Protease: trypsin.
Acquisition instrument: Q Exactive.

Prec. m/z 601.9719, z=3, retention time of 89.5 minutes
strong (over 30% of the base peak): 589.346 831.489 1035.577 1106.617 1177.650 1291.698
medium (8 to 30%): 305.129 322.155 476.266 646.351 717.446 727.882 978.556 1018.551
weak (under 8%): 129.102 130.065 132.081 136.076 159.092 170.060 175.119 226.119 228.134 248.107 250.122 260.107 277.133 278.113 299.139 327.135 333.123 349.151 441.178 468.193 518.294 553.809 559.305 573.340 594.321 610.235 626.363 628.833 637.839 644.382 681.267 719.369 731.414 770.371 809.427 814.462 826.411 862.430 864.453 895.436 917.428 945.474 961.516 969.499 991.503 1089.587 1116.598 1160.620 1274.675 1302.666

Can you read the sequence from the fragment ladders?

A precursor at m/z 601.9719 with charge 3+ means a neutral mass of 1802.894 Da.

Start at 19.018 (water plus a proton) and follow the y series from the C-terminus:
y1 175.119: +156.101 = R
y ion 476.266: +301.147 = unidentified residues
y ion 589.346: +113.080 = L/I
y ion 717.446: +128.100 = K
y ion 831.489: +114.043 = N
y ion 978.556: +147.067 = F
y ion 1035.577: +57.021 = G
y ion 1106.617: +71.040 = A
y ion 1177.650: +71.033 = A
y ion 1291.698: +114.048 = N
Delta (MH+ - last y): 512.20 = unidentified residues

Combined: <512.20>NAAGFNKL<301.147>R. These steps give only the mass of each gap. I and L are not distinguished.

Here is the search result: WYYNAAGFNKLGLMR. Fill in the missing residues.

- WYY: calculated 512.206, observed 512.20
- GLM: calculated 301.146, observed 301.147
Peptide mass: 1802.893 Da (calculated).

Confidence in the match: 99%
Identified fragments:
136.076: imm Y
159.092: imm W
175.119: y1
278.113: YN internal
299.139: YY-CO internal
322.155: a2
327.135: YY internal
349.151: YNA internal
441.178: YYN internal
476.266: y4
518.294: y9++
553.809: y10++
589.346: y5
610.235: b4-NH3
637.839: y12-NH3++
646.351: y12++
681.267: b5-NH3
717.446: y6
719.369: y13-NH3++
727.882: y13++
814.462: y7-NH3
831.489: y7
978.556: y8
1018.551: y9-NH3
1035.577: y9
1089.587: y10-NH3
1106.617: y10
1160.620: y11-NH3
1177.650: y11
1274.675: y12-NH3
1291.698: y12